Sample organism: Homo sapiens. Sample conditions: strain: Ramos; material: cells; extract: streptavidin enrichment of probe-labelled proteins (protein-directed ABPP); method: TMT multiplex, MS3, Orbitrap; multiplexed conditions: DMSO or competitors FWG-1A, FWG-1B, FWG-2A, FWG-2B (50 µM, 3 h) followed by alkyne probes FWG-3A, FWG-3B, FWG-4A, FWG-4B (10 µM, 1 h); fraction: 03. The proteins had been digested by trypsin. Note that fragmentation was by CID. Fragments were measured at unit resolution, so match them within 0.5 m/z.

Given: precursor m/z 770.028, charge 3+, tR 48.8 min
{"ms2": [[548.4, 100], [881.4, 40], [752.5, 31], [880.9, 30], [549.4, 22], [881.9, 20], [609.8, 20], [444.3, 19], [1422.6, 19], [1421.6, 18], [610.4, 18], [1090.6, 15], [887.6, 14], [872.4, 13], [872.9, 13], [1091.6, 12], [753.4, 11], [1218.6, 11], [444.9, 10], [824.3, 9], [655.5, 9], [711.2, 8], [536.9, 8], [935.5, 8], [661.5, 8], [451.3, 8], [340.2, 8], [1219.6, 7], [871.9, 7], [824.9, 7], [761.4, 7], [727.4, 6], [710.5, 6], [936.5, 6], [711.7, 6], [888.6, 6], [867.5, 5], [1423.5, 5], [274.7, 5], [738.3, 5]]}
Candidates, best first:
* SGYEEDNEC(cam)HVTPELPK(tmtpro) - 90%
Modifications: carbamidomethylation on C9 and a TMTpro tag on K17 | Share of listed intensity explained: 47% | Bond coverage: 4 of 16 | Organism: Homo sapiens
Ions assigned: y2^2+ at 274.7, y5^2+ at 444.3, y1 at 451.3, y2 at 548.4, y2 iso1 at 549.4, y3 at 661.5, b12^2+ at 711.2, b14^2+ at 824.3, b15^2+ at 881.4, y5 at 887.6, y5 iso1 at 888.6, b12 at 1421.6, b12 iso1 at 1422.6